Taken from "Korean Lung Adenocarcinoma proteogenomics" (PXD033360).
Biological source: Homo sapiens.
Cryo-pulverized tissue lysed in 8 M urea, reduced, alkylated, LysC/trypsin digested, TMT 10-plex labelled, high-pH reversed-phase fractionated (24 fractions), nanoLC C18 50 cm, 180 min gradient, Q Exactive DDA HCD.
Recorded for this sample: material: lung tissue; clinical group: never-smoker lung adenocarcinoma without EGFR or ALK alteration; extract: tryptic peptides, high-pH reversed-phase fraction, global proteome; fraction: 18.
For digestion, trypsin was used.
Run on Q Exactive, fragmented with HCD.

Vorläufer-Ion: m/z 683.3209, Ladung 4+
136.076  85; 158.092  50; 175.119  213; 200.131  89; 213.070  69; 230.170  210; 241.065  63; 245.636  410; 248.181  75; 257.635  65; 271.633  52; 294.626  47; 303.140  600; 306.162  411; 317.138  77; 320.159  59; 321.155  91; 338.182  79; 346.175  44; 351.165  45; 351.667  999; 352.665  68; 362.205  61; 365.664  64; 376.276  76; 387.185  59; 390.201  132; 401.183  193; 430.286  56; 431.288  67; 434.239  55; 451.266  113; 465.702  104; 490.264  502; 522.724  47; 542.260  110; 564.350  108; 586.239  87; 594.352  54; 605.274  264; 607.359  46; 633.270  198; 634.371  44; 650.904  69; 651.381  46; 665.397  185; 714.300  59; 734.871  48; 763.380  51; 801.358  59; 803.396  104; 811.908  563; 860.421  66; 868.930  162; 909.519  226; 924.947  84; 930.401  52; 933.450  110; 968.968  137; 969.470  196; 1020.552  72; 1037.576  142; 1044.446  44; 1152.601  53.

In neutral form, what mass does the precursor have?
The neutral mass is 2729.254 Da, from (m/z − 1.00728) × 4.

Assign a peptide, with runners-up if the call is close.
(tmt)-C(cam)M(ox)C(cam)PAENPGC(cam)RDQPFTILYR, probability 90%

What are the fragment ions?
ion	m/z
immonium Y	136.076
y1-NH3	158.092
y1	175.119
whole tag	230.170
y2-NH3	321.155
y2	338.182
internal-PFT	346.175
a1	362.205
b1	390.201
y3-NH3	434.239
y3	451.266
y4	564.350
internal-PGC(cam)RD	586.239
b3-CH4SO	633.270
y5	665.397
internal-PGC(cam)RDQ	714.300
y11^2+	734.871
y12^2+	763.380
b5-CH4SO	801.358
y13-NH3^2+	803.396
y13^2+	811.908
y14-NH3^2+	860.421
y14^2+	868.930
y7	909.519
b6-CH4SO	930.401
y15^2+	933.450
y16^2+	968.968
y16^2+ iso1	969.470
y8-NH3	1020.552
y8	1037.576
b7-CH4SO	1044.446
y9	1152.601

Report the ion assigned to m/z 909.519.
m/z: 909.519 | Ion: y7 | Description: the last 7 residues (PFTILYR), charge 1+

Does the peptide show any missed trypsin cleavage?
1 altogether: after R11.

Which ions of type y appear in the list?
y1, y2, y3, y4, y5, y7, y8, y9, y11, y12, y13, y14, y15 and y16.

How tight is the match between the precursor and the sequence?
Calculated m/z: 683.3169; error: +5.8 ppm.